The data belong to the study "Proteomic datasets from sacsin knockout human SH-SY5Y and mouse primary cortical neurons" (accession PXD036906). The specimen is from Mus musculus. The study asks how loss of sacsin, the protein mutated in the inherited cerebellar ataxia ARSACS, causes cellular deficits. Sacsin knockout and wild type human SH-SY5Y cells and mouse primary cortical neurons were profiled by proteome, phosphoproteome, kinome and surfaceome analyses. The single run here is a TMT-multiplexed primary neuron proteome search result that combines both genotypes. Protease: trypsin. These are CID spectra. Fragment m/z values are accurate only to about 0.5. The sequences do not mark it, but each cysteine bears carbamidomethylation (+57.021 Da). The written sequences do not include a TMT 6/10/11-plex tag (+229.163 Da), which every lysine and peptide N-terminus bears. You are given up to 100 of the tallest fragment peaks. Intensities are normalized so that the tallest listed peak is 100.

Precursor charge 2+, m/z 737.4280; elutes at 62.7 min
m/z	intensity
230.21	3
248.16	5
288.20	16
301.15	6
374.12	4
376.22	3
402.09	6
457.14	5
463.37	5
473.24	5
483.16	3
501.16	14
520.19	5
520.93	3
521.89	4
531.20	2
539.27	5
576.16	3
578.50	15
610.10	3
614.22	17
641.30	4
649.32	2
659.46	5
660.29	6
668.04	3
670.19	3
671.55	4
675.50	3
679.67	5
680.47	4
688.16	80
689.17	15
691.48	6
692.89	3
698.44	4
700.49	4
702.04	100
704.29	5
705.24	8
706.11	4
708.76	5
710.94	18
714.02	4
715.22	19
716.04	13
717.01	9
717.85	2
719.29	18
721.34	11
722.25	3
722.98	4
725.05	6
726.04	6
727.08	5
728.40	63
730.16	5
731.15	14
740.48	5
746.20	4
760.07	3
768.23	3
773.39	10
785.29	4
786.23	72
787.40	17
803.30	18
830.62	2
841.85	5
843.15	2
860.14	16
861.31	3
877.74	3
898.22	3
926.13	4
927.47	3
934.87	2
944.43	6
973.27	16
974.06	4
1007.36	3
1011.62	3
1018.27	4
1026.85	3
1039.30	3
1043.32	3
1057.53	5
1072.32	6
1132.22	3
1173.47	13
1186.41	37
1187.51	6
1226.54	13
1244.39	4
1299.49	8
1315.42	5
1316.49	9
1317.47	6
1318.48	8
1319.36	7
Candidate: ATVLGDGTLEIR
Confidence: 99%
Chemical formula: C61[13C]4H113N16[15N]O21
Neutral mass: 1472.841 Da
Peak identities: 288.20 -> y2, 301.15 -> b1, 374.12 -> a2, 402.09 -> b2, 473.24 -> a3, 483.16 -> b3-H2O, 501.16 -> b3, 614.22 -> b4, 670.19 -> y6-H2O, 688.16 -> y6, 689.17 -> y6 isotope, 728.40 -> precursor-H2O 2+, 768.23 -> b6-H2O, 785.29 -> y7-H2O, 786.23 -> b6, 787.40 -> b6 isotope, 803.30 -> y7, 860.14 -> y8, 861.31 -> y8 isotope, 944.43 -> b8, 973.27 -> y9, 1057.53 -> b9, 1072.32 -> y10, 1173.47 -> y11, 1186.41 -> b10, 1187.51 -> b10 isotope, 1299.49 -> b11